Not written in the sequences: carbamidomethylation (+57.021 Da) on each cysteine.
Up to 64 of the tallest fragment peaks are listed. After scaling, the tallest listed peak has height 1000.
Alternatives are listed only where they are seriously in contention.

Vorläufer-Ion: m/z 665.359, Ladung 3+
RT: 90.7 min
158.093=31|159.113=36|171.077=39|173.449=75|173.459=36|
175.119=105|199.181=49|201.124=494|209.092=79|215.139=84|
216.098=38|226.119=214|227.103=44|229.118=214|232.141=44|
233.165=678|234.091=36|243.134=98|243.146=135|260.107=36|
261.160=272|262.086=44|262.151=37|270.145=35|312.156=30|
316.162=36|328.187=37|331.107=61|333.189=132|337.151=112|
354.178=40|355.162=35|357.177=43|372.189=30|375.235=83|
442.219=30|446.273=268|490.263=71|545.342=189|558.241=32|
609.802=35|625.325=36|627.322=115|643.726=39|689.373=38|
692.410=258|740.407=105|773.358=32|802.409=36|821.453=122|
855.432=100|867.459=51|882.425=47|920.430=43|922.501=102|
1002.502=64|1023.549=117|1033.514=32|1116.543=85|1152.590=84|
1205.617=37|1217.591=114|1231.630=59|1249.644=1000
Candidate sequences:
  FLIENKPETTEFVLTGR: confident, 99%
Theoretical neutral mass: 1993.0520 Da
Explained intensity: 61%
Source protein: Putative cob(I)yrinic acid a,c-diamide adenosyltransferase (cobO, D5RFR4)
Protein's organism: Fusobacterium nucleatum
Observed mass: 1993.055 Da
Stretches of unproven order: F1-L2, I3-N5
Ions assigned: 158.093 y1-NH3, 175.119 y1, 209.092 int(PE-H2O), 215.139 int(LT), 227.103 int(PE), 232.141 y2, 233.165 a2, 243.134 int(IE), 243.146 int(NK), 261.160 b2, 316.162 y3-NH3, 333.189 y3, 354.178 int(ENK-H2O), 357.177 int(IEN), 372.189 int(ENK), 446.273 y4, 545.342 y5, 558.241 int(PETTE), 625.325 y11(2+), 689.373 y12(2+), 692.410 y6, 802.409 y14-NH3(2+), 821.453 y7, 867.459 y15(2+), 922.501 y8, 1023.549 y9, 1152.590 y10, 1231.630 y11-H2O, 1249.644 y11
Likely also present: DIVCTSVTNFDIHDISR (3+), giving 229.118 b2, 262.151 y2, 328.187 b3, 375.235 y3, 490.263 y4, 627.322 y5, 740.407 y6, 855.432 y7, 1002.502 y8, 1116.543 y9, 1217.591 y10

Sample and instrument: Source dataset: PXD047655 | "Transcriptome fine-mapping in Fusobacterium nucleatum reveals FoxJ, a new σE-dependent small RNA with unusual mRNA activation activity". Biological source: Fusobacterium nucleatum subsp. nucleatum ATCC 23726. The sample: strain: ATCC 23726; material: cells; genome: NZ_CP028109.1. Protease for the digest: trypsin. Fragmentation was carried out by HCD, with Orbitrap Fusion as the instrument.